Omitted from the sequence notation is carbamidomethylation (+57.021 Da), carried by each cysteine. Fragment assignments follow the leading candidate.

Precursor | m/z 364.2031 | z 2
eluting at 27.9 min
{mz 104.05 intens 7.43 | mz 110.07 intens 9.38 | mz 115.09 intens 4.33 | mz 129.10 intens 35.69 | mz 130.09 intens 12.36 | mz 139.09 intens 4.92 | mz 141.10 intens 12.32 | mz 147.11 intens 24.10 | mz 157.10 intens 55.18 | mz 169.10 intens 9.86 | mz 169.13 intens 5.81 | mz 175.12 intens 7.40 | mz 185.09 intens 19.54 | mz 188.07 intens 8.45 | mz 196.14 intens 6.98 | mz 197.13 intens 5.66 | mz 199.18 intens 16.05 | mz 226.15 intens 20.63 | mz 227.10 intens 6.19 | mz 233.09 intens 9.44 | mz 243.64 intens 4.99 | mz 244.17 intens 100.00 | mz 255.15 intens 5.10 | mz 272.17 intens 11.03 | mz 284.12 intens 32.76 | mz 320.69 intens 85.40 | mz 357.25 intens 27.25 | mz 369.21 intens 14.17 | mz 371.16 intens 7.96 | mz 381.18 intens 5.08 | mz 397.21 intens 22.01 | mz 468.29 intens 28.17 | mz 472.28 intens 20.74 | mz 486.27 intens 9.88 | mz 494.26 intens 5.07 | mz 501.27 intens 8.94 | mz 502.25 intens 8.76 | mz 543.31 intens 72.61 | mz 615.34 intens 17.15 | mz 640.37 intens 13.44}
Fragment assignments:
147.11 y1
472.28 y4
543.31 y5
640.37 y6
320.69 y6 2+
185.09 b2
129.10 y1-H2O
130.09 y1-NH3
157.10 a2
397.21 APVE internal
494.26 PAPVE internal
Proposed sequence: SPAPVEK (95%)
Chemical formula: C32H54N8O11; Precursor mass error: +0.6 ppm; Backbone bonds with an ion: 4 of 6; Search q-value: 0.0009; Residues whose order the peaks leave open: P4-E6

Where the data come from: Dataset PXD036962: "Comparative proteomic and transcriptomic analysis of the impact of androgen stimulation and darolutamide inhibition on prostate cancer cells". The origin of the sample is Homo sapiens. Sample conditions: strain: VCaP; material: prostate cancer cell line. The proteins underwent trypsin digestion. Acquisition details: instrument Q Exactive Plus, fragmentation HCD.